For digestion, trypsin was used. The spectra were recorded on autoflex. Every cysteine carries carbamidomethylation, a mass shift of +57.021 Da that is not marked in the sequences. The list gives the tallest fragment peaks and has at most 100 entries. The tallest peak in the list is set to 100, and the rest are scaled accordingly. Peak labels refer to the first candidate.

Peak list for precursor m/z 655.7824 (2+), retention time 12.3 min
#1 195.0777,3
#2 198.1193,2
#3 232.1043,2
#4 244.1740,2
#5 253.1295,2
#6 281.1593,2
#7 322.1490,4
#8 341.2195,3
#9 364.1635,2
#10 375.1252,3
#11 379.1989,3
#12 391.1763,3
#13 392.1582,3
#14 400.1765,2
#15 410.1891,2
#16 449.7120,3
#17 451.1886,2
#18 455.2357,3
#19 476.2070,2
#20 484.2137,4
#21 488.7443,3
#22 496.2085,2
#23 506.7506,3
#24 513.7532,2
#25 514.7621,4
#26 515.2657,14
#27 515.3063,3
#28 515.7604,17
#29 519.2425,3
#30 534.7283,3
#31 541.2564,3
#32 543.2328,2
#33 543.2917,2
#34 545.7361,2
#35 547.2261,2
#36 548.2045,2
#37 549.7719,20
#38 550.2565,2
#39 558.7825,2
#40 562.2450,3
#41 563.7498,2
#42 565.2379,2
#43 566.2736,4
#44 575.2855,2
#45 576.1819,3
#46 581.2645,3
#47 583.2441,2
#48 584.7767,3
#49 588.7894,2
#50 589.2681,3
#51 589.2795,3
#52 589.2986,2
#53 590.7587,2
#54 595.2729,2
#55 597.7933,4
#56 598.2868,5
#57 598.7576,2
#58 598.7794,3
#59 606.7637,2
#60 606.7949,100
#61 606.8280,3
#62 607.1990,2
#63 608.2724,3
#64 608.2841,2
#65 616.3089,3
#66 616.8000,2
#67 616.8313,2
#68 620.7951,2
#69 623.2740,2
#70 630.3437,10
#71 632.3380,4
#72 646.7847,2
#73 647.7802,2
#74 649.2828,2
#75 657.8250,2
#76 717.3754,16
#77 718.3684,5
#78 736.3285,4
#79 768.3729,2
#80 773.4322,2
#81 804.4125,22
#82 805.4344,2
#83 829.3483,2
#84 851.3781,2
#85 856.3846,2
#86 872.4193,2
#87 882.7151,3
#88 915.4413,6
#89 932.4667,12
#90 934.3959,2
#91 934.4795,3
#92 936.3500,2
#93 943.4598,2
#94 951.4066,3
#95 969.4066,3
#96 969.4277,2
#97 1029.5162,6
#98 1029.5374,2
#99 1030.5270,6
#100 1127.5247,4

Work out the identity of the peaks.
y6 630.3437; y7 717.3754; y8 804.4125; y9 932.4667; y10 1029.5162; y10++ 515.2657; y11++ 598.7576; y9-NH3 915.4413; y10-NH3++ 506.7506; y11-H3PO4++ 549.7719; b5-H3PO4 496.2085; b5-H2O 576.1819; b6-H3PO4 583.2441; b10-H3PO4 969.4277; precursor-H3PO4++ 606.7949; precursor-H2O++ 646.7847; y10 isotope 1030.5270

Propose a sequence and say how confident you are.
NS(ph)PQSSPTSTPK (almost certain, 99%)

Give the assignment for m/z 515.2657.
mz=515.2657; ion=y10++; description=the last 10 residues (PQSSPTSTPK), charge 2+

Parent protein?
Influenza virus NS1A-binding protein (IVNS1ABP, Q9Y6Y0), residues 321 to 332.

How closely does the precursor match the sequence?
The mass error is -3.7 ppm, as the calculated m/z is 655.7848.

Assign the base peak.
For m/z 606.7949, the assignment is precursor-H3PO4++: the whole peptide after loss of phosphoric acid.